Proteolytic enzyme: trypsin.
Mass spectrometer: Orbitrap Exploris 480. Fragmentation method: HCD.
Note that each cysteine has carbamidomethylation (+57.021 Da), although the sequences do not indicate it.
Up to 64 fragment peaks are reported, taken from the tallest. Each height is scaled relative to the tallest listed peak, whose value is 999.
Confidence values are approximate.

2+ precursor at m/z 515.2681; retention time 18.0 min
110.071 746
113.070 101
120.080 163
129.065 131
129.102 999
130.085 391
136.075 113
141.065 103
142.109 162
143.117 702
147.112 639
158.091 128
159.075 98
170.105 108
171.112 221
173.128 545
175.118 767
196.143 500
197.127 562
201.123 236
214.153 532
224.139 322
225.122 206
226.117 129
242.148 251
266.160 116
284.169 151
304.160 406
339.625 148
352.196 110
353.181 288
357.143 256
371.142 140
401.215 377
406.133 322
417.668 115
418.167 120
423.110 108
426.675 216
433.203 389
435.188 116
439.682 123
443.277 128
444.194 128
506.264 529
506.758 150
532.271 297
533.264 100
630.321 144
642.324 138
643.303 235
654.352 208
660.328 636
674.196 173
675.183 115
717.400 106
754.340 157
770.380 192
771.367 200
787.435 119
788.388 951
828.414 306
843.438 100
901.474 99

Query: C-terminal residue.
The residue is arginine (R).

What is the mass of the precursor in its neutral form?
Take the m/z, subtract 1.00728, multiply what remains by 2, and you get 1028.522 Da.

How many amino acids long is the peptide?
A total of 8 residues.

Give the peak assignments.
175.118 -> y1 | 304.160 -> y2 | 433.203 -> y3 | 532.271 -> y4 | 660.328 -> y5 | 788.388 -> y6 | 901.474 -> y7 | 242.148 -> b2 | 158.091 -> y1-NH3 | 642.324 -> y5-H2O | 643.303 -> y5-NH3 | 770.380 -> y6-H2O | 771.367 -> y6-NH3 | 224.139 -> b2-H2O | 225.122 -> b2-NH3 | 352.196 -> b3-H2O | 353.181 -> b3-NH3 | 214.153 -> a2 | 506.264 -> precursor-H2O++ | 506.758 -> precursor-NH3++

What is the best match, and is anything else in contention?
QLQQVEER - secure, 99%

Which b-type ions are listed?
b2.

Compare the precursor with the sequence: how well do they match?
m/z calculated: 515.2698. Resulting error: -3.3 ppm.